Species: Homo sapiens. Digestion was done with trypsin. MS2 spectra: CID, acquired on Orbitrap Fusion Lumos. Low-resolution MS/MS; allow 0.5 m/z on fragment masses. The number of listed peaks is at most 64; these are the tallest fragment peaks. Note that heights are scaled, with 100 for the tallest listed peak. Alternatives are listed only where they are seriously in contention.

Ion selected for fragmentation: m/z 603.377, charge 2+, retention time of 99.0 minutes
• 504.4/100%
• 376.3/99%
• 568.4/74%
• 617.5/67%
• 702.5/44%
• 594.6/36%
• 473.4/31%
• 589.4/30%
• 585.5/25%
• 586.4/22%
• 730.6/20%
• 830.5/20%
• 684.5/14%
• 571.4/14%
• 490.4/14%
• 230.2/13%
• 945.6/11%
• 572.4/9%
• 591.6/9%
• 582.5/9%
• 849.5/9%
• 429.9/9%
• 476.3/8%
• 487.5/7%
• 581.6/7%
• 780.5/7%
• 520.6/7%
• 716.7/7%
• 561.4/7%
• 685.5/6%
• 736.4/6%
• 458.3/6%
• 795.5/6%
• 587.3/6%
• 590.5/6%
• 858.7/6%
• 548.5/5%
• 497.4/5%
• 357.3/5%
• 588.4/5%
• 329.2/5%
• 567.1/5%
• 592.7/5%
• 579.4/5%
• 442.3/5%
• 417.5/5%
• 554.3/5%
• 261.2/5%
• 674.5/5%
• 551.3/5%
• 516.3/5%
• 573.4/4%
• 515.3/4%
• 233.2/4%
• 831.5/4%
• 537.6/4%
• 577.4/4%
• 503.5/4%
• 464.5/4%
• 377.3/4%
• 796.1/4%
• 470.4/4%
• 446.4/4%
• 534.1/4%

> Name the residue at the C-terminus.
That is lysine (K).

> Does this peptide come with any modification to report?
Yes. What should be reported: a TMT 6/10/11-plex tag on K8.

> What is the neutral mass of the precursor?
1204.739 Da, calculated as (m/z − 1.00728) × 2.

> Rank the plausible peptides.
FLSQLIQK(+229.16)
Confidence in the match: very strong
Could also be: none

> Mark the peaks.
233.2: a2+; 261.2: b2+; 376.3: y1+; 377.3: y1+ iso1; 429.9: y5++; 458.3: b4-H2O+; 473.4: y6++; 476.3: b4+; 487.5: y2-NH3+; 504.4: y2+; 561.4: a5+; 571.4: b5-H2O+; 589.4: b5+; 590.5: b5+ iso1; 594.6: p-H2O++; 617.5: y3+; 674.5: a6+; 684.5: b6-H2O+; 702.5: b6+; 730.6: y4+; 830.5: b7+; 831.5: b7+ iso1; 858.7: y5+; 945.6: y6+

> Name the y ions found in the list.
y1, y2, y3, y4, y5 and y6.

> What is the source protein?
RNA helicase aquarius (AQR, O60306), residues 221 to 228.